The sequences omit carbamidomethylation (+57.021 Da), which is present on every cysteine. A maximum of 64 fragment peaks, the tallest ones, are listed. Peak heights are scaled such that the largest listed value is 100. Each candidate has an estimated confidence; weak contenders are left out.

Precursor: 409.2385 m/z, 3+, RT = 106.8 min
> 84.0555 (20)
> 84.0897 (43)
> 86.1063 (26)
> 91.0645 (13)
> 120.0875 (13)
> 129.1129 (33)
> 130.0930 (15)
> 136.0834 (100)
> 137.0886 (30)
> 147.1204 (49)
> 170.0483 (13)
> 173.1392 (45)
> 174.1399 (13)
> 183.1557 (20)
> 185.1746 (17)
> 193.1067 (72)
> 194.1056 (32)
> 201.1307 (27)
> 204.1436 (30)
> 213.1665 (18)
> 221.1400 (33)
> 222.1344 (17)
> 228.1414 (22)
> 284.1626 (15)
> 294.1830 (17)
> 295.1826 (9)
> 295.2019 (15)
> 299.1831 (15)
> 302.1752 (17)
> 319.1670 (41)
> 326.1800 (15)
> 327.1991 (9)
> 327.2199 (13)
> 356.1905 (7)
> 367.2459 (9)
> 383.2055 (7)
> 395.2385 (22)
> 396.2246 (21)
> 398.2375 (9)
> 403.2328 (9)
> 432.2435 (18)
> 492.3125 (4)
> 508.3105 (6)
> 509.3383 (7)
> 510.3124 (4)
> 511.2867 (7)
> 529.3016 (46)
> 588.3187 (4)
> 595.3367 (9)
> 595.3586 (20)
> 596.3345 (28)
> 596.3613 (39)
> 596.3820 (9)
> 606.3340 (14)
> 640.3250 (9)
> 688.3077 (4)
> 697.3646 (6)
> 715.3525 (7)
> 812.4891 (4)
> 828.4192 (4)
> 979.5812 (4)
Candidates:
- VLNALGEPIDGK	99%
Elemental formula: C54H92N14O18; Calculated monoisotopic mass: 1224.6714 Da; Mass error: +18.1 ppm; Matched intensity: 15%; Cleavages seen: 7 of 11; Protein: ATP synthase subunit alpha (atpA, P55987); Position in protein: 108-119; Taxon: Helicobacter pylori
Marked peaks:
* 319.17 = y3
* 432.24 = y4
* 529.30 = y5
* 715.35 = y7
* 828.42 = y8
* 213.17 = b2
* 327.20 = b3
* 398.24 = b4
* 697.36 = b7
* 511.29 = y5-H2O
* 640.33 = y6-H2O
* 403.23 = precursor-H2O+++

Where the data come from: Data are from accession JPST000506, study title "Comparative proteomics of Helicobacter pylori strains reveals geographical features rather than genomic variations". Sample details: organism: Helicobacter pylori. Protein cleavage by trypsin.